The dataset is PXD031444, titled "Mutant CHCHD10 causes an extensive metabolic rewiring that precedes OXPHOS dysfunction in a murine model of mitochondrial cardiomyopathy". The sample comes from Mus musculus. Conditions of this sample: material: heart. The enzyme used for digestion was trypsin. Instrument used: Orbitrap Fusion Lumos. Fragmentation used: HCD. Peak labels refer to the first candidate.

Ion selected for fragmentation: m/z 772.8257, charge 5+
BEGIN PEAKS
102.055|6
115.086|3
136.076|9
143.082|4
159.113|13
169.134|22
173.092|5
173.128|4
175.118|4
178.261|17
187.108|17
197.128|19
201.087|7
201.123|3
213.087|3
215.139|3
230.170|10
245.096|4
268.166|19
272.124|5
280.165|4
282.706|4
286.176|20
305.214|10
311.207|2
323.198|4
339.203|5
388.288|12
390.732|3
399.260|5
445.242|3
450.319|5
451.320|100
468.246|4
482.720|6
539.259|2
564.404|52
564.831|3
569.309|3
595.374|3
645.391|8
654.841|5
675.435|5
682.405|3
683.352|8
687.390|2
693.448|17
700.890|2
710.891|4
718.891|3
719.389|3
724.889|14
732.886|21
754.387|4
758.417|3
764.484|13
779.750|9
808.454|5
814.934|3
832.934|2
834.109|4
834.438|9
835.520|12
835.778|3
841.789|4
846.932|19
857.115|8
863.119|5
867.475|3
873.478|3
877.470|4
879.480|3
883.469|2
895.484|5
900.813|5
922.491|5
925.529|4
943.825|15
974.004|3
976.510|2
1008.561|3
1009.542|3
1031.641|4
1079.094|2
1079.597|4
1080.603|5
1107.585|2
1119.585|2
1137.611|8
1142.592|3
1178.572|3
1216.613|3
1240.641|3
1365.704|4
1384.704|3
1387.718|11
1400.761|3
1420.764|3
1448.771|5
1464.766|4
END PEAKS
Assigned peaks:
451.320  y1
564.404  y2
282.706  y2++
693.448  y3
764.484  y4
835.520  y5
1031.641  y7
187.108  b2
286.176  b3
399.260  b4
754.387  b7
867.475  b8
1080.603  b10
654.841  b12++
1365.704  b13
683.352  b13++
1464.766  b14
732.886  b14++
846.932  b16++
779.750  b19+++
834.109  b20+++
863.119  b21+++
900.813  b22+++
943.825  b23+++
675.435  y3-H2O
268.166  b3-H2O
159.113  a2
115.086  int AA-CO
143.082  int AA
169.134  int VP-CO
173.092  int AE-CO
173.128  int SL-CO
197.128  int VP
201.087  int AE
201.123  int SL
213.087  int PD
272.124  int DGV
339.203  int PVAA
468.246  int PVAAE
645.391  int PDK[+304.2071]
808.454  int PDK[+304.2071]Y
873.478  int PMPDK[+304.2071]
895.484  int PDK[+304.2071]YS
102.055  imm E
136.076  imm Y
305.214  intact tag
834.438  b20+++ iso1
Best hit: SVVLMSHLGRP[+15.9949]DGVPMPDK[+304.2071]YSLEPVAAELK[+304.2071]
Confidence: probable
Competing matches: SVVLM[+15.9949]SHLGRPDGVPMPDK[+304.2071]YSLEPVAAELK[+304.2071] - outside chance
Molecular formula: C160[13C]14H285N39[15N]4O50S2; Precursor error: +1.2 ppm; Intensity explained: 70%; From protein: Phosphoglycerate kinase 1 (Pgk1, P09411); Location: 57-86; Measured neutral mass: 3859.092 Da